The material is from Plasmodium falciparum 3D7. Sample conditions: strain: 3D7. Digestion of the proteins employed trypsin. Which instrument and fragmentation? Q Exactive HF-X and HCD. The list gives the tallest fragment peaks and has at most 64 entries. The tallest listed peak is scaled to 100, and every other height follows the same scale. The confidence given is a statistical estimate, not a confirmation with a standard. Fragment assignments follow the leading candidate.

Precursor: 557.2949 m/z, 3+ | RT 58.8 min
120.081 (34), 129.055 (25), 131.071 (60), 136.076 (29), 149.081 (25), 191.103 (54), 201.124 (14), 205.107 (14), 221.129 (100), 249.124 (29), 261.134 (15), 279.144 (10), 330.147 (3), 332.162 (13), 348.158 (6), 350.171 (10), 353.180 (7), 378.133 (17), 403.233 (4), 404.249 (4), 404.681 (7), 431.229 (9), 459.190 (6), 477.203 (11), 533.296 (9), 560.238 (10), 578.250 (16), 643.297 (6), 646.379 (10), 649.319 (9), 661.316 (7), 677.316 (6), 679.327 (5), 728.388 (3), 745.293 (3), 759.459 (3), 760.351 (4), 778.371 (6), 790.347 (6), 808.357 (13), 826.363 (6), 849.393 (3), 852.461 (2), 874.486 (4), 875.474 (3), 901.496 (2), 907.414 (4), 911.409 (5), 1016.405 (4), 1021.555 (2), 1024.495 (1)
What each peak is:
m/z 120.08: imm. F
m/z 136.08: imm. Y
m/z 404.25: y3
m/z 533.30: y4
m/z 646.38: y5
m/z 649.32: b5
m/z 759.46: y6
m/z 778.37: b6-H2O
m/z 874.49: y7
m/z 911.41: b7
m/z 1021.56: y8
m/z 1024.50: b8
Peptide matches:
* YDKELFDLLEKEK, 0.99
Modified residues: none
Precursor error: +1.1 ppm
Bonds covered: 6 of 12
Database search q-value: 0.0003
Stretches of unproven order: Y1-L5, K11-K13